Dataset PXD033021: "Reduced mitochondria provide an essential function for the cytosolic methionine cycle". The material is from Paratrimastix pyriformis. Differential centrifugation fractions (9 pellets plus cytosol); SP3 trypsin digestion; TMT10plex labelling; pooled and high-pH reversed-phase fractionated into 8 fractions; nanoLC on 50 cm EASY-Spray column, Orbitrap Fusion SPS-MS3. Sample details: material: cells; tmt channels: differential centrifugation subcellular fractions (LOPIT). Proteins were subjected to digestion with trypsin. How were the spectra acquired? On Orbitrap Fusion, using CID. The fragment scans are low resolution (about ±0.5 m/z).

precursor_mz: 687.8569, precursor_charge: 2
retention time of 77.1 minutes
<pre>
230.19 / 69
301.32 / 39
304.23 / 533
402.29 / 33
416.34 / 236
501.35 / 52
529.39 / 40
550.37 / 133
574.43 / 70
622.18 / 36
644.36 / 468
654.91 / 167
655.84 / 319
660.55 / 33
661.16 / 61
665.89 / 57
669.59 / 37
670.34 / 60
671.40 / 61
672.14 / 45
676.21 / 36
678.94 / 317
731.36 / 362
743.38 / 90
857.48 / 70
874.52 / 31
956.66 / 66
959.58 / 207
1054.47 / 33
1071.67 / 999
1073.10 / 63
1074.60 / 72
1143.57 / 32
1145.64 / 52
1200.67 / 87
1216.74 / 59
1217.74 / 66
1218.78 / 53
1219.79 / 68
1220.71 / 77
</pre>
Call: (tmt)-ADIDVNVDER (99%)
Formula: C54[13C]4H96N15[15N]O22
Monoisotopic mass: 1373.6990 Da
Matched intensity: 67%
Bond coverage: 9 of 9
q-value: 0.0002
Measured neutral mass: 1373.699 Da
Residues the ladder does not order: none
Peaks accounted for:
<pre>
230.19 / 69 [unknown]
301.32 / 39 [b_1]
304.23 / 533 [y_2]
402.29 / 33 [y_3-NH3]
416.34 / 236 [b_2]
501.35 / 52 [unknown]
529.39 / 40 [b_3]
550.37 / 133 [unknown]
574.43 / 70 [unknown]
622.18 / 36 [unknown]
644.36 / 468 [b_4]
654.91 / 167 [unknown]
655.84 / 319 [unknown]
660.55 / 33 [unknown]
661.16 / 61 [unknown]
665.89 / 57 [unknown]
669.59 / 37 [unknown]
670.34 / 60 [unknown]
671.40 / 61 [unknown]
672.14 / 45 [unknown]
676.21 / 36 [unknown]
678.94 / 317 [p-H2O++]
731.36 / 362 [y_6]
743.38 / 90 [b_5]
857.48 / 70 [b_6]
874.52 / 31 [unknown]
956.66 / 66 [b_7]
959.58 / 207 [y_8]
1054.47 / 33 [unknown]
1071.67 / 999 [b_8]
1073.10 / 63 [unknown]
1074.60 / 72 [y_9]
1143.57 / 32 [unknown]
1145.64 / 52 [unknown]
1200.67 / 87 [b_9]
1216.74 / 59 [unknown]
1217.74 / 66 [unknown]
1218.78 / 53 [unknown]
1219.79 / 68 [unknown]
1220.71 / 77 [unknown]
</pre>